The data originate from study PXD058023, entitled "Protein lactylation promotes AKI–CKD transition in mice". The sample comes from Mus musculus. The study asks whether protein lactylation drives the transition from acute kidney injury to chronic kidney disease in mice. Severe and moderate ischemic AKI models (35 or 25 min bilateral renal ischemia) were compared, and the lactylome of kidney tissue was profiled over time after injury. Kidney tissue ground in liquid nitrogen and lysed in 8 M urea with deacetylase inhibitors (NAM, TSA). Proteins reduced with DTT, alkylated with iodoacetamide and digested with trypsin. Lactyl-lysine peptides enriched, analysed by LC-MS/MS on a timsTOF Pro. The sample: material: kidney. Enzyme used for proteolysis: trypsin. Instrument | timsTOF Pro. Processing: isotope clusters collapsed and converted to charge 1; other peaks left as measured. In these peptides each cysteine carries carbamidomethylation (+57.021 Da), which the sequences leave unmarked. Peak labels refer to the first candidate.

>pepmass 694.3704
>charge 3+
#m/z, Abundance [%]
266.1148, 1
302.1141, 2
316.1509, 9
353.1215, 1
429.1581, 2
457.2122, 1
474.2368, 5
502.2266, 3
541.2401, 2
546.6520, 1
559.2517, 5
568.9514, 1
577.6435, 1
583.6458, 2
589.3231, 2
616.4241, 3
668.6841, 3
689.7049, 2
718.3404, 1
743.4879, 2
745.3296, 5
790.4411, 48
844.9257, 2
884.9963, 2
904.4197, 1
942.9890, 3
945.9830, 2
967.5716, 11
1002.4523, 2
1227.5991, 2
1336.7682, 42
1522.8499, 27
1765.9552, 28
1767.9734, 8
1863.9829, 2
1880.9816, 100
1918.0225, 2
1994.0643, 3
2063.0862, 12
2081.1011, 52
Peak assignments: 967.5716 y7+ | 1336.7682 y11+ | 1522.8499 y12+ | 790.4411 y13++ | 1765.9552 y14+ | 589.3231 y14+++ | 1880.9816 y15+ | 1994.0643 y16+ | 316.1509 b3+ | 502.2266 b4+ | 559.2517 b5+ | 745.3296 b6+ | 541.2401 b5-H2O+ | 474.2368 a4+ | 2081.1011 parent+ | 302.1141 int DW
Best match: SLDWGWGQAISHQLLK(+86.04)R (confidence 0.80)